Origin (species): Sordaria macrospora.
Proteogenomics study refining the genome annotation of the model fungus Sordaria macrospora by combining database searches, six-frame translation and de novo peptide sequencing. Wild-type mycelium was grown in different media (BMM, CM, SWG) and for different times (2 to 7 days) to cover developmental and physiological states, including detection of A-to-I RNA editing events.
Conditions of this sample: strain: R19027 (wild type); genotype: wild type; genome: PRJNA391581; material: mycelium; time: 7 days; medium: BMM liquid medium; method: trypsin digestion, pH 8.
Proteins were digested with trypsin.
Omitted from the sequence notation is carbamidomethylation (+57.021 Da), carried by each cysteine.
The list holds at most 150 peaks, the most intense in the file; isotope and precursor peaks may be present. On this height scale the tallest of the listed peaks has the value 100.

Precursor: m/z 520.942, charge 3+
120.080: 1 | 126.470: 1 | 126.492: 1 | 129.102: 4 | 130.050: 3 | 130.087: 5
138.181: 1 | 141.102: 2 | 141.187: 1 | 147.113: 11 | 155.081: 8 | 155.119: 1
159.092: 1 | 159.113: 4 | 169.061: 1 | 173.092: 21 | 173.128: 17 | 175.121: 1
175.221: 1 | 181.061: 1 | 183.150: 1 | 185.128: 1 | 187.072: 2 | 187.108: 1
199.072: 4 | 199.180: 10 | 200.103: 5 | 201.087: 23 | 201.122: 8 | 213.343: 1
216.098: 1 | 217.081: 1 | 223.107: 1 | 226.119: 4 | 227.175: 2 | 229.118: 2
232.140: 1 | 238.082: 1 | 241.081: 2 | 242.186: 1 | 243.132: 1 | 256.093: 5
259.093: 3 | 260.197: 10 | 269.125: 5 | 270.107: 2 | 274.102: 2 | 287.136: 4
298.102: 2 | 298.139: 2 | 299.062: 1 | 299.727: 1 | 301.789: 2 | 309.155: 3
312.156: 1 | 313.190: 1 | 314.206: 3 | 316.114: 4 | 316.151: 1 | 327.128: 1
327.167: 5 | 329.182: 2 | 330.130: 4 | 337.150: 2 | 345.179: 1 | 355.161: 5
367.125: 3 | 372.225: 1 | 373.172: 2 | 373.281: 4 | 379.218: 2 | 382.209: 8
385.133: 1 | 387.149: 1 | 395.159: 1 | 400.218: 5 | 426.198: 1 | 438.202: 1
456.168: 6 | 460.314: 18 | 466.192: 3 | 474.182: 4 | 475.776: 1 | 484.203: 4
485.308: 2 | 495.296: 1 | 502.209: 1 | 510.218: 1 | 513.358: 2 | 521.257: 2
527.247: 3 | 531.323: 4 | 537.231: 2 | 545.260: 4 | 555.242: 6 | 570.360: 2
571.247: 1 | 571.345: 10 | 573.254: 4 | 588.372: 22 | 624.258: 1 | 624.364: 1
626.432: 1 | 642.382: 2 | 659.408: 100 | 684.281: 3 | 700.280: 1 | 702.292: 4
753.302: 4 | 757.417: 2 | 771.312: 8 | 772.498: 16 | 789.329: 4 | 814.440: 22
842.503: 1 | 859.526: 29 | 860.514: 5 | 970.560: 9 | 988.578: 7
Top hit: AEEGSVESIAQSLLK - confident, 99%
Matched intensity: 77%
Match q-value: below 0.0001
Species: Sordaria macrospora
Neutral mass: 1559.804 Da
Fragment annotation:
* 129.102 = y1-H2O
* 130.087 = y1-NH3
* 147.113 = y1
* 159.113 = int(SV-CO)
* 169.061 = int(EG-H2O)
* 173.092 = a2
* 173.128 = int(SI-CO)
* 185.128 = int(IA)
* 187.072 = int(EG)
* 187.108 = int(SV)
* 199.072 = int(ES-H2O)
* 199.180 = int(LL-CO)
* 200.103 = int(AQ)
* 201.087 = b2
* 201.122 = int(SI)
* 216.098 = int(QS)
* 217.081 = int(ES)
* 227.175 = int(LL)
* 229.118 = int(VE)
* 241.081 = int(EE-H2O)
* 242.186 = y2-H2O
* 256.093 = int(EGS-H2O)
* 259.093 = int(EE)
* 260.197 = y2
* 269.125 = int(AQS-H2O)
* 274.102 = int(EGS)
* 287.136 = int(AQS)
* 298.102 = int(EEG-H2O)
* 298.139 = int(SVE-H2O)
* 313.190 = int(IAQ)
* 314.206 = int(SLL)
* 316.114 = int(EEG)
* 316.151 = int(SVE)
* 329.182 = int(QSL)
* 330.130 = b3
* 373.172 = int(EGSV)
* 373.281 = y3
* 387.149 = b4
* 400.218 = int(SIAQ)
* 456.168 = b5-H2O
* 460.314 = y4
* 474.182 = b5
* 545.260 = a6
* 555.242 = b6-H2O
* 570.360 = y5-H2O
* 571.345 = y5-NH3
* 573.254 = b6
* 588.372 = y5
* 642.382 = y6-NH3
* 659.408 = y6
* 684.281 = b7-H2O
* 702.292 = b7
* 771.312 = b8-H2O
* 772.498 = y7
* 789.329 = b8
* 842.503 = y8-NH3
* 859.526 = y8
* 970.560 = y9-H2O
* 988.578 = y9